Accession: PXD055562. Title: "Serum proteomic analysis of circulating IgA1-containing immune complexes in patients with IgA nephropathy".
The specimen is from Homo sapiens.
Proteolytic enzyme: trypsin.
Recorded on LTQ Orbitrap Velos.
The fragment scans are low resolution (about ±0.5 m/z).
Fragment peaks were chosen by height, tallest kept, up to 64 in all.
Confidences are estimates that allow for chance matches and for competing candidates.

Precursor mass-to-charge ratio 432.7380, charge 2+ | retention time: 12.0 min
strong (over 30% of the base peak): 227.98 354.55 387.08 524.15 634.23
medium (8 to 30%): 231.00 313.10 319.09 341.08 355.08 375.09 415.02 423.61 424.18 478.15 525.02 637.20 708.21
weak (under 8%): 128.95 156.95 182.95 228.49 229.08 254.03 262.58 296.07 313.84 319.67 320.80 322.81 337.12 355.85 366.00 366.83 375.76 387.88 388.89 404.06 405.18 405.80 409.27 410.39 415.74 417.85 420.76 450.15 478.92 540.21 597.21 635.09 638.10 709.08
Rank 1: GVALHRPD [confident, 99%]
Theoretical neutral mass: 863.4613 Da
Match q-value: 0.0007
Cleavage: one end was not made by the enzyme
Order not fixed by the main ion series: P7-D8
Fragment ions: y2 (231.00), y3 (387.08), y4 (524.15), y4++ (262.58), y5 (637.20), y5++ (319.09), y6 (708.21), y6++ (354.55), y7++ (404.06), b2 (156.95), b3 (227.98), b4 (341.08), b5 (478.15), b6 (634.23), a2 (128.95), a4 (313.10), a5 (450.15), prec-H2O++ (423.61), y4 isotope (525.02), b6 isotope (635.09), y5 isotope (638.10), y6 isotope (709.08)